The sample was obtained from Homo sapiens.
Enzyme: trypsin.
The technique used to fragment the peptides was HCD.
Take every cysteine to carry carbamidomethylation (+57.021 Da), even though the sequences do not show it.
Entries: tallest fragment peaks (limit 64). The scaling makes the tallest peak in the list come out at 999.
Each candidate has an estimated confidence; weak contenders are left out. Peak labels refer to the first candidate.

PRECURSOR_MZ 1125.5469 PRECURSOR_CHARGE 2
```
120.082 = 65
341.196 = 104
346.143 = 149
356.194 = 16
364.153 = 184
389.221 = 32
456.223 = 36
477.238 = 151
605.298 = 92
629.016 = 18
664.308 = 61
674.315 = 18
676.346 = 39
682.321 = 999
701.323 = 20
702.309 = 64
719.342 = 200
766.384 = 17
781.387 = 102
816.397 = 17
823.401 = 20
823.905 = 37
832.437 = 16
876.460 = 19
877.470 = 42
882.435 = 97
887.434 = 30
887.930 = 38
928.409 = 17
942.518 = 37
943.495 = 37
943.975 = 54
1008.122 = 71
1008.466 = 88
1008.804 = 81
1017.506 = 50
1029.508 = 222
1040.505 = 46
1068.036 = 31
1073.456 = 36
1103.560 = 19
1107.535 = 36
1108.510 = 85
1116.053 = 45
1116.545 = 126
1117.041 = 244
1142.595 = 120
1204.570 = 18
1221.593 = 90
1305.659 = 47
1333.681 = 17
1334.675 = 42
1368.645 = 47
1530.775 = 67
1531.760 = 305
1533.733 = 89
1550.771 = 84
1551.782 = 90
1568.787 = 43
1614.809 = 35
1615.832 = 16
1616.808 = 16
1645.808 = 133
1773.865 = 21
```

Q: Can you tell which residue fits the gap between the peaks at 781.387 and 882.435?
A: The distance between the peaks is 101.048, which fits the residue mass of threonine (T), 101.048.

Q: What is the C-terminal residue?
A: Lysine, i.e. K.

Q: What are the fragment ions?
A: 341.196 y3, 456.223 y4, 682.321 y6, 781.387 y7, 882.435 y8, 1029.508 y9, 1142.595 y10, 1305.659 y11, 1531.760 y13, 766.384 y13^2+, 1645.808 y14, 823.401 y14^2+, 1773.865 y15, 887.434 y15^2+, 943.975 y16^2+, 1017.506 y17^2+, 1068.036 y18^2+, 364.153 b3, 477.238 b4, 605.298 b5, 719.342 b6, 816.397 b7, 1108.510 b9, 1221.593 b10, 1368.645 b11, 1568.787 b13, 664.308 y6-H2O, 346.143 b3-H2O, 701.323 b6-H2O, 702.309 b6-NH3, 928.409 b8-NH3, 1204.570 b10-NH3, 1550.771 b13-H2O, 1116.545 prec-H2O^2+, 1117.041 prec-NH3^2+, 356.194 internal LQN, 389.221 internal FLQ, 120.082 immonium F, 823.905 y14^2+ iso1, 887.930 y15^2+ iso1, 1551.782 b13-H2O iso1

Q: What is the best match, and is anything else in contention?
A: DTFLQNPQ(deam)YIFTVPEDGHK
Chance of being right: 0.99
Runners-up: none close

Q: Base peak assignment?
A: The peak at m/z 682.321 comes from y6, that is, the last 6 residues (PEDGHK), charge 1+.